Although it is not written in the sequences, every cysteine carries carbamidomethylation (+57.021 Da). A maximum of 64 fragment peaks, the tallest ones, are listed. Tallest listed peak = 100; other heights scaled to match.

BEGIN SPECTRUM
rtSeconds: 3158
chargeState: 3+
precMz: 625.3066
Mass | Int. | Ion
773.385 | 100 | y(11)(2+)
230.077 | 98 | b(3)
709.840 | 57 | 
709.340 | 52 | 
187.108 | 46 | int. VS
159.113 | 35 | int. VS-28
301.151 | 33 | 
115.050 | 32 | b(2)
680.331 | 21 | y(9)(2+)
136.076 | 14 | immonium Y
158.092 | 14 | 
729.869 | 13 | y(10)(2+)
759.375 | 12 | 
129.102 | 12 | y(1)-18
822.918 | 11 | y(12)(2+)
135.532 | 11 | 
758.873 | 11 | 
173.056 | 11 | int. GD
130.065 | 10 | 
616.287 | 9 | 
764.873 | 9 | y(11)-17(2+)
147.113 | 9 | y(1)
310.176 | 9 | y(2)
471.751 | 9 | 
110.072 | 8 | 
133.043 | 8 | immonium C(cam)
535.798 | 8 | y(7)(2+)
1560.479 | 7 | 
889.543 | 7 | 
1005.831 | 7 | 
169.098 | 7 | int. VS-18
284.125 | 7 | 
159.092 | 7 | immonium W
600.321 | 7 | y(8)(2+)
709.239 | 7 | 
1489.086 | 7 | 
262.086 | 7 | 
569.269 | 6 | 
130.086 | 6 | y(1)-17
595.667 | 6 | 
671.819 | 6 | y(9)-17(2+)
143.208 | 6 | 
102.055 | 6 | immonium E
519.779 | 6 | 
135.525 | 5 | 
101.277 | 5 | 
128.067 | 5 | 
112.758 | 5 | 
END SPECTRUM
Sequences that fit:
1) GGDVSVCEWYRRVYK [almost certain]
PTMs: only the fixed ones
Formula: C83H124N24O24S
Monoisotopic mass: 1872.8941 Da
Intensity explained: 60%
Backbone bonds with an ion: 9 of 14
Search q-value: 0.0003
Organism: Mus musculus

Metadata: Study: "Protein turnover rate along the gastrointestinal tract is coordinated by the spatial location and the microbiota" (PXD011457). The material is from Mus musculus. Experimental condition: fraction: SAX fraction pH 3. Enzyme used for proteolysis: trypsin. Fragmentation was done with HCD.